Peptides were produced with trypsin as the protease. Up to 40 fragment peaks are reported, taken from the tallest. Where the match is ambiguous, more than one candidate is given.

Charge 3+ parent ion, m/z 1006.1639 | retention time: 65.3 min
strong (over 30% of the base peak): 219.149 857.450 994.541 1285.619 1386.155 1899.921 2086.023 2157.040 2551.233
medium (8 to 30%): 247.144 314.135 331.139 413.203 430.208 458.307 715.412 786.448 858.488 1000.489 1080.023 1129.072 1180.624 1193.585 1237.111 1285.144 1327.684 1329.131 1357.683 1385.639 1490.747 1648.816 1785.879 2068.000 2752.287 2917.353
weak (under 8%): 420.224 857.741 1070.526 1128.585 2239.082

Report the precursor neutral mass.
Neutral mass = 3 × (m/z − 1.00728) = 3015.470 Da.

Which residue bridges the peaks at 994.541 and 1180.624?
The gap amounts to 186.083; the matching residue is tryptophan (W) at residue mass 186.079.

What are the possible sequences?
1. VFGGSPSEVASVNHGTYFWHAAQEGLLR, probability 0.99

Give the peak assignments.
219.149 = a2; 247.144 = b2; 314.135 = internal PSE; 413.203 = internal PSEV; 430.208 = b5-18; 458.307 = y4; 715.412 = y6; 786.448 = y7; 994.541 = y9; 1000.489 = p-17^3+; 1070.526 = y19-17^2+; 1128.585 = y20^2+; 1180.624 = y10; 1285.144 = y23^2+; 1327.684 = y11; 1490.747 = y12; 1648.816 = y14; 1785.879 = y15; 1899.921 = y16; 2068.000 = y18-18; 2086.023 = y18; 2157.040 = y19; 2239.082 = y20-17; 2551.233 = y23-18; 2752.287 = y26-18; 2917.353 = y27

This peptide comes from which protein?
agmatinase (SMACR_04037, A0A8S8ZX87), residues 217 to 244.

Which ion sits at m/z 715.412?
m/z 715.412: y6, the last 6 residues (QEGLLR), charge 1+.

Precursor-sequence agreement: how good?
The calculated m/z is 1006.1615, so the error is +2.4 ppm.